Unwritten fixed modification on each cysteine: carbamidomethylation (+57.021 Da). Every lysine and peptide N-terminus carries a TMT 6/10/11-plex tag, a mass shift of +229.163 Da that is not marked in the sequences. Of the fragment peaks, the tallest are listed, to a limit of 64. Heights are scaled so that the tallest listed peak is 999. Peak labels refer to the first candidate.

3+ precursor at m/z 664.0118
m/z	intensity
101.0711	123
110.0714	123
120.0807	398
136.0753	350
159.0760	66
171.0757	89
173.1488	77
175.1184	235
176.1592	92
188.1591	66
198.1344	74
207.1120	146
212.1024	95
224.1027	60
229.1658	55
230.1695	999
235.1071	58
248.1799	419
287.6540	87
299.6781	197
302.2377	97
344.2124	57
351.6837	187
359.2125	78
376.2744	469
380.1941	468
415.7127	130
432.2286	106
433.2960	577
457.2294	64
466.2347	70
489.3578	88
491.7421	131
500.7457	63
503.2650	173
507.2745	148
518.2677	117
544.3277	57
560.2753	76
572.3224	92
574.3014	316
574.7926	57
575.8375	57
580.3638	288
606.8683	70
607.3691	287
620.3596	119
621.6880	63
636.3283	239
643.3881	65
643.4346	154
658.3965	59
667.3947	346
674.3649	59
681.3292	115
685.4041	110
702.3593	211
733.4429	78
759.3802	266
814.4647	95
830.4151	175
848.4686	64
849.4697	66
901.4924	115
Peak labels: {"Imm-Q": 101.0711, "Imm-F": 120.0807, "whole tag": 230.1695, "y1": 376.2744, "b2": 432.2286, "y2": 433.2960, "b3": 503.2650, "b4": 574.3014, "y3": 580.3638, "y11-NH3++": 636.3283, "y4": 667.3947, "a5": 674.3649, "b5": 702.3593, "b6": 759.3802, "y5": 814.4647, "b7": 830.4151, "y6": 901.4924}
Ranking:
#1 SDAAQGATSASFSFGK - 0.99
Modified residues: only the fixed ones | Monoisotopic mass: 1989.0209 Da | Mass error: -3.7 ppm | Taxon: Mus musculus | Observed mass: 1989.014 Da | Residues the ladder does not order: S1-D2, T8-A10

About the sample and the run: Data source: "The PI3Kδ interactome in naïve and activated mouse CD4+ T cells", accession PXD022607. The sample under study is from Mus musculus. The sample: material: CD4+ T cell blasts; extract: streptavidin affinity purification; mixed: p110δ-AviTag vs control pull-down, unstimulated vs TCR-stimulated. Peptides were produced with trypsin as the protease. Run on Q Exactive Plus, fragmented with HCD.